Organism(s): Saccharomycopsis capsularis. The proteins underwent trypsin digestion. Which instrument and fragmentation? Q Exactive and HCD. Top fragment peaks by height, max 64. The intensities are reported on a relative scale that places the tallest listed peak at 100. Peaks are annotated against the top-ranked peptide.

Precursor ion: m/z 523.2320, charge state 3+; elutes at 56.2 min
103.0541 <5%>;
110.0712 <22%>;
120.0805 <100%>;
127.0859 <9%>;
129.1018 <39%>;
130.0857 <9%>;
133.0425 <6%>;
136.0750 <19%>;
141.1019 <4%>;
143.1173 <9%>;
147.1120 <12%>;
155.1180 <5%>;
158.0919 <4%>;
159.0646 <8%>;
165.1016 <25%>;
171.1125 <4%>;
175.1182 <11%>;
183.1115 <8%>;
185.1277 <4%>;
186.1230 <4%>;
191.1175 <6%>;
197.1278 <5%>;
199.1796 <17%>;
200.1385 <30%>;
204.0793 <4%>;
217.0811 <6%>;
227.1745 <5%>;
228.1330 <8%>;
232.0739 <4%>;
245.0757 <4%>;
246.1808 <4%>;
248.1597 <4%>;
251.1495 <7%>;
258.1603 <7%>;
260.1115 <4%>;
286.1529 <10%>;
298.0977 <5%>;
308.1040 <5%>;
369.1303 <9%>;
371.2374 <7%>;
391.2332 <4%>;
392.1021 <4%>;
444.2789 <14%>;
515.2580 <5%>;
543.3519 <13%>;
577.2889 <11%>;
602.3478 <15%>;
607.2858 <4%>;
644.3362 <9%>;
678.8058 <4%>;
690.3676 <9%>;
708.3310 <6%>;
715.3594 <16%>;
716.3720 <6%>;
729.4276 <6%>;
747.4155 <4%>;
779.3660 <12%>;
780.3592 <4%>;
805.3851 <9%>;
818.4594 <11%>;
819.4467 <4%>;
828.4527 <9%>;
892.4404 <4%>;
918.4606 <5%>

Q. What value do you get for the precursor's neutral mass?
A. With 1.00728 as the proton mass, (m/z − 1.00728) × 3 = 1566.674 Da.

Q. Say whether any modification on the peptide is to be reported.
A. Yes, it carries carbamidomethylation on C2, carbamidomethylation on C4 and oxidation on M11.

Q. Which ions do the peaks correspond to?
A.
175.1182  y1
607.2858  y5
708.3310  y6
779.3660  y7
515.2580  y9++
308.1040  b2
158.0919  y1-NH3
371.2374  y3-CH4SO
644.3362  y6-CH4SO
828.4527  y8-CH4SO
369.1303  internal AC[Carbamidomethyl]H
392.1021  internal C[Carbamidomethyl]AC[Carbamidomethyl]
110.0712  immonium H
120.0805  immonium F
133.0425  immonium C(cam)

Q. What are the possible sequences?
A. FC[Carbamidomethyl]AC[Carbamidomethyl]HLATGDM[Oxidation]LR [very high]

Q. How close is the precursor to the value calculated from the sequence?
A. Calc. m/z 523.2320, error 0.0 ppm.

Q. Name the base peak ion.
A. Identity of m/z 120.0805: immonium F - the immonium ion of phenylalanine.